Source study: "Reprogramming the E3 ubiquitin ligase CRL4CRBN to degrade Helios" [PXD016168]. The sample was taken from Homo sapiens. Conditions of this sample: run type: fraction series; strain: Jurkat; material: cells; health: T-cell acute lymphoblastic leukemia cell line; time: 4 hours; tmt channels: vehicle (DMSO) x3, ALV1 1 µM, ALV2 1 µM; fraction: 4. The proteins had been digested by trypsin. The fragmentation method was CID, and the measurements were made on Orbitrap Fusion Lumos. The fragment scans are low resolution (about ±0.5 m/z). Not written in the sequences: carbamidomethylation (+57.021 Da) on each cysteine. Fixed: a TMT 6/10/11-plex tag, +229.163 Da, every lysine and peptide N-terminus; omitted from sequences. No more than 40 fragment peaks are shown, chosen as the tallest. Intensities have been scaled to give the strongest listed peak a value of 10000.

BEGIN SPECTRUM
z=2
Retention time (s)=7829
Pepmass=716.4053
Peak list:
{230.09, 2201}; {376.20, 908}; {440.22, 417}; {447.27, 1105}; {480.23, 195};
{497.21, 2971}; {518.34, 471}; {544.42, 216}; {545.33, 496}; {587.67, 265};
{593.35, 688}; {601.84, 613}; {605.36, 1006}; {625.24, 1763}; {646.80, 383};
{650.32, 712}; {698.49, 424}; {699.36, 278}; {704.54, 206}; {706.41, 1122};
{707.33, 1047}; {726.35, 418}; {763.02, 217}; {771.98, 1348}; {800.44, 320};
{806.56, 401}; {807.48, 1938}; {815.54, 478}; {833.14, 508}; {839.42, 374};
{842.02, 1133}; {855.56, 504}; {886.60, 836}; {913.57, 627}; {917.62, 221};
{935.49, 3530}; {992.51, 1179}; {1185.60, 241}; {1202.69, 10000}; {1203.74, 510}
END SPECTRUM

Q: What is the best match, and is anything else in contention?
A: SYILTQGPLPN - 99%

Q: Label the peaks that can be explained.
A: 230.09 = y2, 440.22 = y4, 497.21 = y5, 625.24 = y6, 726.35 = y7, 839.42 = y8, 593.35 = b3, 706.41 = b4, 807.48 = b5, 935.49 = b6, 992.51 = b7, 1202.69 = b9, 917.62 = b6-H2O, 1185.60 = b9-NH3, 1203.74 = b9 iso1

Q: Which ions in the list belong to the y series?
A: y2, y4, y5, y6, y7 and y8.

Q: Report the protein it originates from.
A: Tyrosine-protein phosphatase non-receptor type 2 (PTPN2, P17706), residues 82 to 92 (not unique: other genes encoding it, 1).